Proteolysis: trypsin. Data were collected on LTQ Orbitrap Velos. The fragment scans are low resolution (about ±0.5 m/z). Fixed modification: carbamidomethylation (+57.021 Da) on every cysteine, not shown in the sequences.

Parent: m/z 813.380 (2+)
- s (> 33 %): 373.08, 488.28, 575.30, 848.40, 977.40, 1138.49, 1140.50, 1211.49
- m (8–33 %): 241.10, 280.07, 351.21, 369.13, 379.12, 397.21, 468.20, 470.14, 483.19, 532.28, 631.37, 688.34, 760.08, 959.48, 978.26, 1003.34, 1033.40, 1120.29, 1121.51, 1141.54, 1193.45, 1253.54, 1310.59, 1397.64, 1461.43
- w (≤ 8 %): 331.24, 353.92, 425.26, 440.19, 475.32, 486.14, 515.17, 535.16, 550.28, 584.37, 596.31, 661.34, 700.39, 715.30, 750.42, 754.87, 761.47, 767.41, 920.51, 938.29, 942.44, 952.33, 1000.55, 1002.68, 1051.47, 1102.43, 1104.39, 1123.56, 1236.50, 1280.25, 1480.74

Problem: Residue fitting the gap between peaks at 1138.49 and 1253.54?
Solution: The residue matching the gap of 115.05 is aspartate (D), residue mass 115.03.

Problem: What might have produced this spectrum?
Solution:
#1 EVSVAYECLSDPEK (confident, 99%)

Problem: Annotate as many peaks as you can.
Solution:
ion	m/z
y3	373.08
b4-H2O	397.21
b5-H2O	468.20
y4-H2O	470.14
b5	486.14
y4	488.28
y5	575.30
b6-H2O	631.37
y6	688.34
a7	750.42
y7	848.40
b8-H2O	920.51
b8	938.29
y8-H2O	959.48
y8	977.40
y8 isotope	978.26
b9-H2O	1033.40
b9	1051.47
y9-NH3	1123.56
b10	1138.49
y9	1140.50
y9 isotope	1141.54
y10-H2O	1193.45
y10	1211.49
b11-NH3	1236.50
b11	1253.54
y11	1310.59
y12	1397.64

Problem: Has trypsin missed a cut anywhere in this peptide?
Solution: None.

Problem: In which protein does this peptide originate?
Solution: DnaJ domain family protein (CGC20_32150, A0A3S7X139), residues 49 to 62 (other genes whose proteins hold it: 1).